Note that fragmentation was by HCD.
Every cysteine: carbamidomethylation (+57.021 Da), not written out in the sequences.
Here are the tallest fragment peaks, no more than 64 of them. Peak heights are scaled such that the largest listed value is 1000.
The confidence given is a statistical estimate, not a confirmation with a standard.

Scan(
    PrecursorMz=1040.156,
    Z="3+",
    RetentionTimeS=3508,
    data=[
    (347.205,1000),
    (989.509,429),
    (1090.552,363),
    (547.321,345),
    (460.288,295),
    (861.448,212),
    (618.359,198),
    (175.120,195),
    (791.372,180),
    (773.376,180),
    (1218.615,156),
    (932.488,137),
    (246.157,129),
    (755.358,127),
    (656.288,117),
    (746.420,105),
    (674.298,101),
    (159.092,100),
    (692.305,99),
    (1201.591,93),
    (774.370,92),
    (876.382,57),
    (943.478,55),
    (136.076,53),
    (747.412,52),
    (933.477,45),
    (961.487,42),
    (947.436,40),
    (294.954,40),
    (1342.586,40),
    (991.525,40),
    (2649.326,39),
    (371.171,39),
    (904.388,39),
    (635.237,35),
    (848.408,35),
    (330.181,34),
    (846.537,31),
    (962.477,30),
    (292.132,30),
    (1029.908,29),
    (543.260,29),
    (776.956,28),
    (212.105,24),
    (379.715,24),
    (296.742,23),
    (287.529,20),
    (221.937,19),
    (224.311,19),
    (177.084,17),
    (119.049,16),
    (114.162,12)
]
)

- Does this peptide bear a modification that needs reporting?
  Yes. What should be reported: oxidation on M12.

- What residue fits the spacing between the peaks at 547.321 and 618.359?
  Difference 71.038, in line with alanine (A) (residue mass 71.037).

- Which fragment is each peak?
  Y immonium 136.076; W immonium 159.092; y1 175.120; y2 246.157; internal YQ 292.132; y3-NH3 330.181; y3 347.205; b3-H2O 371.171; y4 460.288; y5 547.321; y6 618.359; b6-H2O 674.298; b6 692.305; y7 746.420; b7-H2O 773.376; b7 791.372; b8 848.408; y8 861.448; y9 932.488; b9-H2O 943.478; b9 961.487; y10 989.509; y11 1090.552; y12-NH3 1201.591; y12 1218.615

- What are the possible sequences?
  - TTWMTAVGLSEM[Oxidation]AAEAAYQTGADQASITAR [confident, 99%]